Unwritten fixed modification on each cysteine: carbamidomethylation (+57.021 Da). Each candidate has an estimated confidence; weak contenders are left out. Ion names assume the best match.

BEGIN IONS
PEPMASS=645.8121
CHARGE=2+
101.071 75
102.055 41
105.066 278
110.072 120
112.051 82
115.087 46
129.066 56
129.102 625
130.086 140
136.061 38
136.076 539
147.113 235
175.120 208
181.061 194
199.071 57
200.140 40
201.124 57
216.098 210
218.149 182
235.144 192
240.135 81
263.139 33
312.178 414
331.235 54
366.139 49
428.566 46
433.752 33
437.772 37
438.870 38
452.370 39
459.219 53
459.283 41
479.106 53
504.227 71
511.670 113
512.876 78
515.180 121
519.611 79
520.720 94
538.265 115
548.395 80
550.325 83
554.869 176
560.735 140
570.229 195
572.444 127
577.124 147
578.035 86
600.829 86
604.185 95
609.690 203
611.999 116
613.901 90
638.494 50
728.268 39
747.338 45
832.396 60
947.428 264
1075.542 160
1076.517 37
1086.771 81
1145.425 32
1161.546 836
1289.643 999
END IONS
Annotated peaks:
147.113	y1
218.149	y2
331.235	y3
832.396	y7
947.428	y8
1075.542	y9
538.265	y9++
216.098	b2
459.219	b4
129.102	y1-H2O
130.086	y1-NH3
200.140	y2-H2O
201.124	y2-NH3
199.071	b2-NH3
101.071	immonium Q
102.055	immonium E
Peptide matches:
1. SQKDDEEQIAK - 99%
Theoretical neutral mass: 1289.6099 Da | Precursor mass error: -0.2 ppm | Share of listed intensity explained: 26% | Bonds covered: 6 of 10 | Protein: ESF1 homolog (ESF1, Q9H501) | Residues: 571-581 | Measured neutral mass: 1289.610 Da | Residues whose order the peaks leave open: S1-Q2, D5-Q8

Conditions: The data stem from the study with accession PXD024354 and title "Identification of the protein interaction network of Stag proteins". Organism of origin: Homo sapiens. The study maps chromatin-bound STAG1 (SA1) interaction partners in HCT116 cells with and without acute auxin-induced RAD21 (cohesin) degradation. SA1 immunoprecipitations from untreated, auxin-treated, control siRNA and SA1 siRNA cells, plus IgG mock pulldowns, were compared by label-free quantification in three biological replicates. Experimental condition: strain: HCT116 RAD21-mAID-mClover OsTIR1; material: chromatin-bound protein immunoprecipitate. Digestion enzyme: trypsin. Data were collected on Q Exactive. Multiply charged fragments may be listed at their singly charged m/z, since the data were charge-deconvoluted.